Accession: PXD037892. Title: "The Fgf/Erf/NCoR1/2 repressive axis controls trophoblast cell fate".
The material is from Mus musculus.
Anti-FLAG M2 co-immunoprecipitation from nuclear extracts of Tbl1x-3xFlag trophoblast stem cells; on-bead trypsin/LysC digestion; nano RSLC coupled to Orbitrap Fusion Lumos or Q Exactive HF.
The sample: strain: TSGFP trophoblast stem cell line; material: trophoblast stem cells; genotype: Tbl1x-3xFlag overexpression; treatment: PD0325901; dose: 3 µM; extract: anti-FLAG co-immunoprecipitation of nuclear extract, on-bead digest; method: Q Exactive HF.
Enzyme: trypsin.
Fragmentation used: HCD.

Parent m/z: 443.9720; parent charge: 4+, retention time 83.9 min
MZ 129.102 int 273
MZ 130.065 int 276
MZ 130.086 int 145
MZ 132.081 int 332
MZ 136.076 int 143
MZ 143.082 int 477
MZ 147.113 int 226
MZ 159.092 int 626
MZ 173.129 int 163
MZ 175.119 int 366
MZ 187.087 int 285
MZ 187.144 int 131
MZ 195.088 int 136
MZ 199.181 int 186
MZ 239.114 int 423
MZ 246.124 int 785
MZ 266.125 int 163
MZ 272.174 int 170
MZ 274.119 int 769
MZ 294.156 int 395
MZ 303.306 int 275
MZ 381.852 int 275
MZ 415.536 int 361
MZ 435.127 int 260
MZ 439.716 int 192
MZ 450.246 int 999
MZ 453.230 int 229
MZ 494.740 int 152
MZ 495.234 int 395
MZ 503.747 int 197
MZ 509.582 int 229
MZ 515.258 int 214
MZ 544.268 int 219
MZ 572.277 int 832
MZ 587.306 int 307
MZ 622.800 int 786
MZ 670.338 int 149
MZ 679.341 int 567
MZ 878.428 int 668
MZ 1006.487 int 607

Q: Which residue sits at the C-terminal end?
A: R, that is, arginine.

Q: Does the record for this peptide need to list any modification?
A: No, nothing to report.

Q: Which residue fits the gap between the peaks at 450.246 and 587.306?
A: The gap is 137.060, which matches histidine (H), residue mass 137.059.

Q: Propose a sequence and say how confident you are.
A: AASWLTHQGSFHGAFR, 99%

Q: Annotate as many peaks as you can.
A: b2 = 143.082, imm(W) = 159.092, y1 = 175.119, internal HG = 195.088, internal TH = 239.114, internal SW-CO = 246.124, internal HQ = 266.125, internal SW = 274.119, y5^2+ = 294.156, y10^3+ = 381.852, y11^3+ = 415.536, y8^2+ = 439.716, y4 = 450.246, y12^3+ = 453.230, y9-H2O^2+ = 494.740, y9-NH3^2+ = 495.234, y9^2+ = 503.747, y13^3+ = 515.258, y14^3+ = 544.268, y10^2+ = 572.277, y5 = 587.306, y11^2+ = 622.800, y12-H2O^2+ = 670.338, y12^2+ = 679.341, y8 = 878.428, y9 = 1006.487

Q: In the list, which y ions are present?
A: y1, y4, y5, y8, y9, y10, y11, y12, y13 and y14.